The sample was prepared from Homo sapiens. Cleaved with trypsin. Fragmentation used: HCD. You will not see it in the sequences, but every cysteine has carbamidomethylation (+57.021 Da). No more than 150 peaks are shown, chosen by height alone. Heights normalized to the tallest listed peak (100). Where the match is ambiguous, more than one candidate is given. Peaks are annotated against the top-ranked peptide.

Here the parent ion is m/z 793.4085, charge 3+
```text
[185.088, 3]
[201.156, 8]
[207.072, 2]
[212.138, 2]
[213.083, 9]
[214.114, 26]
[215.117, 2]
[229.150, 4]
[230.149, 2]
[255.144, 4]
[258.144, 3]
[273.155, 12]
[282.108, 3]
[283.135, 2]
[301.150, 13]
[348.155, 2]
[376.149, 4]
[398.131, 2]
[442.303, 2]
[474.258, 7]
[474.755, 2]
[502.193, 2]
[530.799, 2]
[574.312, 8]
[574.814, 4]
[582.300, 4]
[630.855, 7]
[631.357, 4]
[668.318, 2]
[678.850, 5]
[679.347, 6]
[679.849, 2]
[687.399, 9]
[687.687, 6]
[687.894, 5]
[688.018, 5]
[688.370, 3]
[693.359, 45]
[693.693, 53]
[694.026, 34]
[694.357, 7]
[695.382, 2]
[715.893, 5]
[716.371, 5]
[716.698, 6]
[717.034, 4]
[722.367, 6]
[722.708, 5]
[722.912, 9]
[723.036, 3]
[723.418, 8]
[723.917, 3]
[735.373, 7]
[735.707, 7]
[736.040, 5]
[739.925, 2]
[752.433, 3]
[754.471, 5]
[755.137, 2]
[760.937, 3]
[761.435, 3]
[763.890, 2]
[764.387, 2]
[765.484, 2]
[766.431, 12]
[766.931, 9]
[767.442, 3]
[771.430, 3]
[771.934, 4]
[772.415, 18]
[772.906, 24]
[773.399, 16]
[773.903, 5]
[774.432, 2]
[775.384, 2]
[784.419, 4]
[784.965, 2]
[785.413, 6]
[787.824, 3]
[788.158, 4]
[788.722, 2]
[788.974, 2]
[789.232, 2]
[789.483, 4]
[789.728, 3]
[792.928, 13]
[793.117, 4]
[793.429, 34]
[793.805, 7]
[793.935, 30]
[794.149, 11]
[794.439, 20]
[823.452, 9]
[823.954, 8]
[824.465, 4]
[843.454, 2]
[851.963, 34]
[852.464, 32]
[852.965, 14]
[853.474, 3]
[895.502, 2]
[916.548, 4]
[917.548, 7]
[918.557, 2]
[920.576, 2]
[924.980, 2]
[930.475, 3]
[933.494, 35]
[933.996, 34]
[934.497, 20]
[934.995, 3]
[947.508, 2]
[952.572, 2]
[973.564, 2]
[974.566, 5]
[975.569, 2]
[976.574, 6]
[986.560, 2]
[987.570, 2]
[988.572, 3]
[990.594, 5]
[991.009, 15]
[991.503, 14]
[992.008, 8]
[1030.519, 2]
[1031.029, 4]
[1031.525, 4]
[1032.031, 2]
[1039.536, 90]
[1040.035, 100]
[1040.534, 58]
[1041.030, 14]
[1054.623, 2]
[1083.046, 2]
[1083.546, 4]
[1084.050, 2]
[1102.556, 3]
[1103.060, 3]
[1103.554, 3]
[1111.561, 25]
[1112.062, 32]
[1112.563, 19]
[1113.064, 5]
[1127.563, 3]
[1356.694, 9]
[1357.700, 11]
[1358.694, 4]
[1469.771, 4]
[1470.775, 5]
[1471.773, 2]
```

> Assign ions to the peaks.
947.51	y8
530.80	y9++ +L
574.31	y10++ +S
630.86	y11++ +L
687.40	y12++ +L
722.91	y13++ +A
766.43	y14++ +S
823.45	y15++ +N
851.96	y16++ +G
933.49	y17++ +Y
991.01	y18++ +D
1039.54	y19++ +P
693.36	y19+++
1083.05	y20++ +S
722.37	y20+++
1111.56	y21++ +G
301.15	b3 +[+43.0058]-LGS
1102.56	b21++
930.48	y8-NH3
843.45	y16-NH3++
924.98	y17-NH3++
1031.03	y19-NH3++
273.16	a3
376.15	internal PDY
574.81	y10++ iso1
631.36	y11++ iso1
693.69	y19+++ iso1
694.03	y19+++ iso2
694.36	y19+++ iso3
723.42	y13++ iso1
723.92	y13++ iso2
766.93	y14++ iso1
823.95	y15++ iso1
852.46	y16++ iso1
852.97	y16++ iso2
853.47	y16++ iso3
934.00	y17++ iso1
934.50	y17++ iso2
935.00	y17++ iso3
991.50	y18++ iso1
992.01	y18++ iso2
1031.53	y19-NH3++ iso1
1032.03	y19-NH3++ iso2
1040.04	y19++ iso1
1040.53	y19++ iso2
1041.03	y19++ iso3
1083.55	y20++ iso1
1084.05	y20++ iso2
1103.06	b21++ iso1
1103.55	b21++ iso2
1112.06	y21++ iso1
1112.56	y21++ iso2
1113.06	y21++ iso3

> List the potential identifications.
1. [+43.0058]-LGSPDYGNSALLSLPGYRPTTR (0.99)